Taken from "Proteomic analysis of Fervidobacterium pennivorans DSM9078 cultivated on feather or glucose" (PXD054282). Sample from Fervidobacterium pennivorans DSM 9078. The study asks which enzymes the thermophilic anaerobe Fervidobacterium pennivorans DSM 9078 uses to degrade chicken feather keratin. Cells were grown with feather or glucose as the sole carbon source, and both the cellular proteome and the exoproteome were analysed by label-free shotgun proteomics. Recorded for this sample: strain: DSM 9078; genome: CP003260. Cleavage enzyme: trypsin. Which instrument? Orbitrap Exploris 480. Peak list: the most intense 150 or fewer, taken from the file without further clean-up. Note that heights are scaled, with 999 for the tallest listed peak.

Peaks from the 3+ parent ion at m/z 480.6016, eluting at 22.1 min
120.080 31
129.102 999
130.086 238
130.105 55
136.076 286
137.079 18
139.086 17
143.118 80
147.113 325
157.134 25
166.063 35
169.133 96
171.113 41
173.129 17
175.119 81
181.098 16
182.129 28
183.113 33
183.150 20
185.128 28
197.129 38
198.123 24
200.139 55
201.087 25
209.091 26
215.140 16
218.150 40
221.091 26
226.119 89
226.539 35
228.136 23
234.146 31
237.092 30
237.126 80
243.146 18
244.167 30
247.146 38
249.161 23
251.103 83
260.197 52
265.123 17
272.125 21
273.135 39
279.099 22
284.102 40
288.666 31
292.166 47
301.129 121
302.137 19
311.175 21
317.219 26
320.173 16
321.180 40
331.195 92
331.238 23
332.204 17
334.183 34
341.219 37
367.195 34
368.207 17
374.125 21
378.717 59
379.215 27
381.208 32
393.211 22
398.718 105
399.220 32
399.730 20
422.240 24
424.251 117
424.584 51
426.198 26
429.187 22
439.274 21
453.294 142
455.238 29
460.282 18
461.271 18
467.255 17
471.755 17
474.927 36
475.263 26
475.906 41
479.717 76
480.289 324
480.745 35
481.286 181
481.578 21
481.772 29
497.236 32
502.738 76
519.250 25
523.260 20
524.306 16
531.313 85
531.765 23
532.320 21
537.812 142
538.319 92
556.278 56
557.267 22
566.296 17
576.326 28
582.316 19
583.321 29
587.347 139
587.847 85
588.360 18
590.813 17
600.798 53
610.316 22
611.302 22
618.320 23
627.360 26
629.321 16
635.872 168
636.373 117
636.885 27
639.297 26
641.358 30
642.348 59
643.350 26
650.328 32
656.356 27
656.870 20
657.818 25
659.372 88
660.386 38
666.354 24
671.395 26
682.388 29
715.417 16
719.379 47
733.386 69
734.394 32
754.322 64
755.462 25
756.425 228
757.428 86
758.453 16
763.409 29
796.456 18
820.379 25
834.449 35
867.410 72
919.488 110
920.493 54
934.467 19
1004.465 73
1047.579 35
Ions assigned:
  147.113 y1
  260.197 y2
  331.238 y3
  460.282 y4
  531.313 y5
  659.372 y6
  756.425 y7
  378.717 y7 2+
  919.488 y8
  1047.579 y9
  656.356 y11 2+
  393.211 b3
  455.238 b7 2+
  129.102 y1-H2O
  130.086 y1-NH3
  641.358 y6-H2O
  642.348 y6-NH3
  321.180 y6-H2O 2+
  666.354 b5-H2O
  763.409 b6-H2O
  474.927 parent-NH3 3+
  272.125 int AEA
  426.198 int PQAE
  497.236 int PQAEA
  556.278 int TYKY
  610.316 int PQAEAL
  136.076 imm Y
  130.105 y1-H2O isotope
  137.079 imm Y isotope
  475.263 parent-NH3 3+ isotope
  532.320 y5 isotope
  643.350 y6-NH3 isotope
  757.428 y7 isotope
  920.493 y8 isotope
Proposed peptide: KTYKYPQAEALK [almost certain]
Modified residues: none | Calculated monoisotopic mass: 1438.7820 Da | Precursor error: +0.7 ppm | Bond coverage: 10 of 11